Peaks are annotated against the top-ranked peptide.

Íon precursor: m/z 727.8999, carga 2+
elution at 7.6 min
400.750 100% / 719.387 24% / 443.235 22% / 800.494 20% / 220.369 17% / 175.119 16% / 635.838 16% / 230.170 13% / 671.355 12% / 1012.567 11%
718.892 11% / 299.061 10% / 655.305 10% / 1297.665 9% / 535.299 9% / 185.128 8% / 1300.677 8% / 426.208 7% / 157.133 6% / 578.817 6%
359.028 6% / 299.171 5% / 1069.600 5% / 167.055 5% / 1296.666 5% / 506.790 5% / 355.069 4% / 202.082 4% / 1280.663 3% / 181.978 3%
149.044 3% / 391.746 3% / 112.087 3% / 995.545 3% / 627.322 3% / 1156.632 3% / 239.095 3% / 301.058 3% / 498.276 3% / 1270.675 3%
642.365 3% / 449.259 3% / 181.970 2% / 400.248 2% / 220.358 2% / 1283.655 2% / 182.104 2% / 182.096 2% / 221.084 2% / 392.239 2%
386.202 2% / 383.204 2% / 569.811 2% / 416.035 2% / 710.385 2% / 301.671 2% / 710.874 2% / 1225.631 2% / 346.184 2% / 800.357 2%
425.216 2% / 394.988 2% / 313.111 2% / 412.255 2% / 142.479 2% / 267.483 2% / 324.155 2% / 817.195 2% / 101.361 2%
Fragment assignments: 112.087 [immonium R-NH3]; 157.133 [a2]; 175.119 [y1]; 185.128 [b2]; 202.082 [internal NS]; 230.170 [cleaved tag]; 299.171 [b3]; 346.184 [y3]; 386.202 [b4]; 425.216 [b5-H2O]; 426.208 [y4-NH3]; 443.235 [y4]; 449.259 [y6-H2O²⁺]; 498.276 [b8-NH3²⁺]; 506.790 [b8²⁺]; 535.299 [y8²⁺]; 569.811 [y9-H2O²⁺]; 578.817 [y9²⁺]; 627.322 [y10-NH3²⁺]; 635.838 [y10²⁺]; 655.305 [b7]; 671.355 [y11²⁺]; 718.892 [precursor-H2O²⁺]; 719.387 [precursor-NH3²⁺]; 800.494 [y5]; 995.545 [b8-NH3]; 1012.567 [b8]; 1069.600 [y8]; 1156.632 [y9]; 1270.675 [y10]; 1280.663 [b11]
Candidates, best first:
1. IANSGPDK[TMT6plex]PGNR: very strong
Monoisotopic mass: 1453.7840 Da
Share of listed intensity explained: 52%
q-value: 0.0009
Source protein: C4-dicarboxylate ABC transporter substrate-binding protein (DQK91_02430, A0A6P1ZLW4)
Residues the ladder does not order: G5-D7, G10-N11

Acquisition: Sampled organism(s): Oceanidesulfovibrio marinus. Proteolysis: trypsin. For these measurements the instrument was Q Exactive Plus and fragmentation was done by HCD.